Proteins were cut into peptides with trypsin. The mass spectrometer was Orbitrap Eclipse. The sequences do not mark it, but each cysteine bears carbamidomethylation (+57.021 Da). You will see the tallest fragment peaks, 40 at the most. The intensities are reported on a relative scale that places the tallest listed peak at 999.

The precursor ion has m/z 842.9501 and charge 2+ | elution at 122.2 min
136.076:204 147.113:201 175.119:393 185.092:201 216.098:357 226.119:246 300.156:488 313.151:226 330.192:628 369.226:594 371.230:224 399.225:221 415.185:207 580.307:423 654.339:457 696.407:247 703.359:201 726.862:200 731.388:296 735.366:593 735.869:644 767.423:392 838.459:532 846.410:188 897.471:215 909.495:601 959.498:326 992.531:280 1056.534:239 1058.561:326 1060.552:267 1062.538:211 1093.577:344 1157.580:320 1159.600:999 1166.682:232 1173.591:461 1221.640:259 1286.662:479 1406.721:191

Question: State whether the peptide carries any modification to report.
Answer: No.

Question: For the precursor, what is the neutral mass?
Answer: The expression (m/z − 1.00728) × 2 evaluates to 1683.886 Da.

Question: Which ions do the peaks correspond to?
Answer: y1 +R = 175.12, y3 +PP = 369.23, y6 +QAY = 731.39, y7 +D = 846.41, y8 +L = 959.50, y9 +V = 1058.56, y10 +D = 1173.59, b3 +LAD = 300.16, b4 +V = 399.23, a4 = 371.23, Y immonium = 136.08

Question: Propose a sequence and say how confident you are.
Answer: LADVIDVLDQAYPPR
Probability: 99%

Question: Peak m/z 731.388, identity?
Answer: The ion y6 gives the peak at m/z 731.388; it corresponds to the last 6 residues (QAYPPR), charge 1+.

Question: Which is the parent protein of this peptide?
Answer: GTP cyclohydrolase 1 type 2 homolog (Rv2230c, P9WFM1), residues 5 to 19.

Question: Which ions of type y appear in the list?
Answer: y1, y3, y6, y7, y8, y9 and y10.